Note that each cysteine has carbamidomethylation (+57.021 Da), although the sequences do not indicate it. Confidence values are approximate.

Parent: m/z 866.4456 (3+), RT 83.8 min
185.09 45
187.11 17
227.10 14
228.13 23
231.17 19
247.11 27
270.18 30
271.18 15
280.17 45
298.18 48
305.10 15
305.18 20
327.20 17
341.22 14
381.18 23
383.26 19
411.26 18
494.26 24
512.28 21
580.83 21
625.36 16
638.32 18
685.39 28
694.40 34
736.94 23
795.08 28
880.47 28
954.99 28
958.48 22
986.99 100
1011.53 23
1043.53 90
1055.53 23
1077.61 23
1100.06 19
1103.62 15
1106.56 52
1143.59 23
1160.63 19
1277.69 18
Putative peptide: VDPSIIGGMVVSIADKYVDM[+15.9949]SVASK
How sure: 0.75
Alternative assignments: VDPSIIGGM[+15.9949]VVSIADKYVDMSVASK (confidence 0.15)
The fragments leave the site open.
Protein: Oligomycin sensitivity conferral protein (PSYICH_LOCUS4849, A0A9P0CPJ2)
Position in protein: 173-197
Taxon: Psylliodes chrysocephalus
Peaks accounted for for the leading candidate:
187.11	a2+
228.13	internal IGG
280.17	internal PSI-H2O
298.18	internal PSI
305.18	y3+
341.22	internal IIGG
381.18	b4-H2O+
411.26	internal PSII
494.26	b5-H2O+
512.28	b5+
625.36	b6+
638.32	y6+
795.08	y23+++
954.99	y19-CH4SO++
958.48	y18++
986.99	y19++
1011.53	y20-CH4SO++
1043.53	y20++
1100.06	y21++
1143.59	y10+

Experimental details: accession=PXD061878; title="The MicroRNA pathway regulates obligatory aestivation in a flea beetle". This one is from Psylliodes chrysocephalus. Conditions of this sample: material: whole body, adult females (pool of 4). The peptides come from proteins digested with trypsin. Instrument and fragmentation method: Q Exactive, HCD.